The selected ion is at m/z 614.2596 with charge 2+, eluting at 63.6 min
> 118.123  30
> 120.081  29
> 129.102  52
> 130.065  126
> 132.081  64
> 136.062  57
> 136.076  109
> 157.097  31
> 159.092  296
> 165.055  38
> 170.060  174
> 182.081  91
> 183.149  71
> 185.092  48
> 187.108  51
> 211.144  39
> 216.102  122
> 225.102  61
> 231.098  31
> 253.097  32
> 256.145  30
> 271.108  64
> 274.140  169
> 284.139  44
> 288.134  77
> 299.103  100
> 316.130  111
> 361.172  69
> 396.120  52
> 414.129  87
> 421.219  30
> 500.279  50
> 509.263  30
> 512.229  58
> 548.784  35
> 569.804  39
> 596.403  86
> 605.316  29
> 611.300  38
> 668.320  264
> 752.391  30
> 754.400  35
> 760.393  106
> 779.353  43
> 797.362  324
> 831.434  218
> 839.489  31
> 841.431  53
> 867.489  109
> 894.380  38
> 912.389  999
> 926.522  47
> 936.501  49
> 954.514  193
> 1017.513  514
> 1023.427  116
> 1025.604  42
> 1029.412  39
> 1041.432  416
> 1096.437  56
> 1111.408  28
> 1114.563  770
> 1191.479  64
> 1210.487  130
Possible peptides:
- WEDEGVRACY | high
Molecular formula: C53H74N14O18S
Calculated mass: 1226.5026 Da
Mass error: +1.6 ppm
Backbone bonds with an ion: 7 of 9
Organism: Homo sapiens
Observed mass: 1226.505 Da
Stretches of unproven order: R7-C9
Identified fragments: internal GV-CO at 129.102; imm Y at 136.076; internal GV at 157.097; imm W at 159.092; y1+ at 182.081; a2+ at 288.134; b2+ at 316.130; y4+ at 512.229; y5+ at 611.300; y6+ at 668.320; y7-H2O+ at 779.353; y7+ at 797.362; y8-H2O+ at 894.380; y8+ at 912.389; y9-H2O+ at 1023.427; b9-NH3+ at 1029.412; y9+ at 1041.432
Probable co-eluting peptide: LPWASRGVSPSA [z=2] - b2+ at 211.144; y3+ at 274.140; y4+ at 361.172; y8+ at 760.393; y9+ at 831.434; b8+ at 867.489; b9+ at 954.514; y10+ at 1017.513; y11+ at 1114.563

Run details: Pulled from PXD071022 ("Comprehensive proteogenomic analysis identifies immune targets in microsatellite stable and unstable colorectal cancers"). The sample was taken from Homo sapiens. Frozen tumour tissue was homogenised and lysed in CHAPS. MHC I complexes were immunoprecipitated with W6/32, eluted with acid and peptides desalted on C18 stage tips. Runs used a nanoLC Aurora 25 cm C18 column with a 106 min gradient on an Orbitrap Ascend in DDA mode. The sample: material: primary tumor tissue (large intestine); clinical group: mucinous adenocarcinoma; extract: HLA class I peptides (W6/32 immunoprecipitation). Data were acquired on peptides that had not been treated with a protease. For these measurements the instrument was Orbitrap Ascend.